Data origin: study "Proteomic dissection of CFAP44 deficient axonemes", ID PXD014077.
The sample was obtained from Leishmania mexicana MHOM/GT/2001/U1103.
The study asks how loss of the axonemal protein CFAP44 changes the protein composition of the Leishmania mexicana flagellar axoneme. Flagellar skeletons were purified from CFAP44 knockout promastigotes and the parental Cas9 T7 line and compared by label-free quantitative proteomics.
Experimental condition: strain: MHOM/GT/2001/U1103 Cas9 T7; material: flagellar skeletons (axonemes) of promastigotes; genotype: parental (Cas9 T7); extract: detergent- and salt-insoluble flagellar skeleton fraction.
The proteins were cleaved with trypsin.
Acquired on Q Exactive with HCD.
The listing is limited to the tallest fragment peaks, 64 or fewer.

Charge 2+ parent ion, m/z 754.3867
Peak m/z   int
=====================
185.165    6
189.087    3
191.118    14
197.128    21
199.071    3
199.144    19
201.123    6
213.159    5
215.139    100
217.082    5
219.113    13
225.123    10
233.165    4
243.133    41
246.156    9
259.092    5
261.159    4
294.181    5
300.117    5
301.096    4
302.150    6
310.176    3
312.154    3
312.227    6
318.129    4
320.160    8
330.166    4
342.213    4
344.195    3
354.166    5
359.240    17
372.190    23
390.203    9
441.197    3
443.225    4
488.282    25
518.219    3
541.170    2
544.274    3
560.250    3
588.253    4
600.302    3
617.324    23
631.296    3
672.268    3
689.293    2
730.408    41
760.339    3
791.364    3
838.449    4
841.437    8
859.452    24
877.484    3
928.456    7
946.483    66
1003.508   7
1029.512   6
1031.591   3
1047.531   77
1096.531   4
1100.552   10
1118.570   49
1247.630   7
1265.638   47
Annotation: 246.16 is y2, 359.24 is y3, 488.28 is y4, 617.32 is y5, 730.41 is y6, 859.45 is y7, 946.48 is y8, 1047.53 is y9, 1118.57 is y10, 1265.64 is y11, 243.13 is b2, 390.20 is b3, 342.21 is y3-NH3, 600.30 is y5-NH3, 841.44 is y7-H2O, 1029.51 is y9-H2O, 1100.55 is y10-H2O, 1247.63 is y11-H2O, 225.12 is b2-H2O, 372.19 is b3-H2O, 443.23 is b4-H2O, 544.27 is b5-H2O, 215.14 is a2, 189.09 is internal TS, 191.12 is internal FA-CO, 199.07 is internal SE-H2O, 217.08 is internal SE, 219.11 is internal FA, 233.17 is internal IF-CO, 259.09 is internal EE, 261.16 is internal IF, 300.12 is internal TSE-H2O, 302.15 is internal FAT-H2O, 312.15 is internal SEL-H2O, 318.13 is internal TSE, 320.16 is internal FAT, 330.17 is internal SEL
Possible peptides: {"EIFATSELEELAR": "very high"}
PTMs: none; Elemental formula: C66H106N16O24; Calculated mass: 1506.7566 Da; Precursor mass error: +1.5 ppm; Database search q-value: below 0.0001; Protein's organism: Leishmania mexicana; Precursor neutral mass: 1506.759 Da; Order not fixed by the main ion series: E1-I2, A12-R13